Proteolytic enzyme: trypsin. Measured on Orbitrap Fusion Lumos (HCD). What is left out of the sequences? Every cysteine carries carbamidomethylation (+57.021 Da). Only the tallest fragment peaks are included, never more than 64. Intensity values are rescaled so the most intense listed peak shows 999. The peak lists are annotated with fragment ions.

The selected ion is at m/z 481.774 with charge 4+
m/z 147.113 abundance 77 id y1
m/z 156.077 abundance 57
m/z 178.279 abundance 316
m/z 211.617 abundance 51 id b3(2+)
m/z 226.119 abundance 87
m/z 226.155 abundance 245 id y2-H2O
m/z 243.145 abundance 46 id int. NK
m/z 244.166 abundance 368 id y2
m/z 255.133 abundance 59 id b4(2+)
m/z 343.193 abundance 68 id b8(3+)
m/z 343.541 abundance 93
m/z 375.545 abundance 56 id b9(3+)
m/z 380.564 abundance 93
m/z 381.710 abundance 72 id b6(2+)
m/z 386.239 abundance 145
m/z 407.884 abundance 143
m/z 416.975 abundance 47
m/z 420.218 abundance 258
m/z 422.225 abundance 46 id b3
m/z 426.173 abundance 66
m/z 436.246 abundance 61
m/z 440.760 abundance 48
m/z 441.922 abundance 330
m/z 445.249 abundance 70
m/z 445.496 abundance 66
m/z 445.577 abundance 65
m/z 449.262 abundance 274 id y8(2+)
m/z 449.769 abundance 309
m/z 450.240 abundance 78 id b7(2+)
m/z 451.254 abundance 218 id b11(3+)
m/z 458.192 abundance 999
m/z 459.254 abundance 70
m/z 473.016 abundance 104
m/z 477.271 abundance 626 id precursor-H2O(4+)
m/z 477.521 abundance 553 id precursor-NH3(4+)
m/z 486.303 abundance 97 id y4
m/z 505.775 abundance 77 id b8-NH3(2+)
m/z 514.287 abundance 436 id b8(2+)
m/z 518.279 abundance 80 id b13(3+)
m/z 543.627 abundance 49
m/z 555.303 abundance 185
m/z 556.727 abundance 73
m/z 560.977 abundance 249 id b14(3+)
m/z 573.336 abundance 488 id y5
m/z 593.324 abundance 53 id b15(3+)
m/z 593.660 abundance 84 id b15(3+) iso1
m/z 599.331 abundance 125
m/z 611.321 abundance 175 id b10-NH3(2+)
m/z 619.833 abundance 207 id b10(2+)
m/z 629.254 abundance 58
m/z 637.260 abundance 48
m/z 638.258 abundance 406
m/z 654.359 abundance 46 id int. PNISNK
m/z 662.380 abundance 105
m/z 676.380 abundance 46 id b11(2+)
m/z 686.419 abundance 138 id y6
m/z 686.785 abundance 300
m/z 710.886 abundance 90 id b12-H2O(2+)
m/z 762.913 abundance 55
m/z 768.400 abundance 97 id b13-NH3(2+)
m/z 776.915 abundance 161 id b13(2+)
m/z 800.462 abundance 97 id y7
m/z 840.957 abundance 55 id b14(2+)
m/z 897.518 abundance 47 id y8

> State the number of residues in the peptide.
Residue count: 16.

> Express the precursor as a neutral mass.
A neutral mass of 1923.067 Da follows from (m/z − 1.00728) × 4.

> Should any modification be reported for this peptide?
No, there is none to report.

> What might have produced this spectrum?
RQHSPRHKPNISNKPK - near certain